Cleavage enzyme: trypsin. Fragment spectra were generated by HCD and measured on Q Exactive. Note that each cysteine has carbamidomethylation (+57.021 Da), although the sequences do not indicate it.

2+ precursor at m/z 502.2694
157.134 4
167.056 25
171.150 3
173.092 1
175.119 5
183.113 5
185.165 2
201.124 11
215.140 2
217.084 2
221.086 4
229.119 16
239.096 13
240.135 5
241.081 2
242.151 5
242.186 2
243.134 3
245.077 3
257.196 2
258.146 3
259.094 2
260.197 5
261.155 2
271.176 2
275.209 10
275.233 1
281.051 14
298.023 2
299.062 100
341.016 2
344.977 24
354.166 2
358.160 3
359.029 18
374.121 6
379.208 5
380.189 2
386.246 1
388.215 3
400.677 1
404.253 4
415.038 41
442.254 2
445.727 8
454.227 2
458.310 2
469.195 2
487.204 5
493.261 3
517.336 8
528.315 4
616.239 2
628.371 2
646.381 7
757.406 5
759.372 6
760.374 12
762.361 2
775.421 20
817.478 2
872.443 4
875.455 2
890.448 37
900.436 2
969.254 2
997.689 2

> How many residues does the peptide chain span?
Residue count: 8.

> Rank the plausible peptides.
LDEELEKK (confident, 99%)

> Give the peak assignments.
y2	275.209
y3	404.253
y4	517.336
y5	646.381
y6	775.421
y6^2	388.215
y7	890.448
y7^2	445.727
b2	229.119
b3	358.160
b4	487.204
y2-H2O	257.196
y3-H2O	386.246
y5-H2O	628.371
y6-H2O	757.406
y6-H2O^2	379.208
y7-H2O	872.443
b4-H2O	469.195
a2	201.124
precursor-H2O^2	493.261
internal-DEE	374.121

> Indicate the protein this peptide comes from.
ATP synthase subunit alpha (atpA, O66907), residues 482 to 489.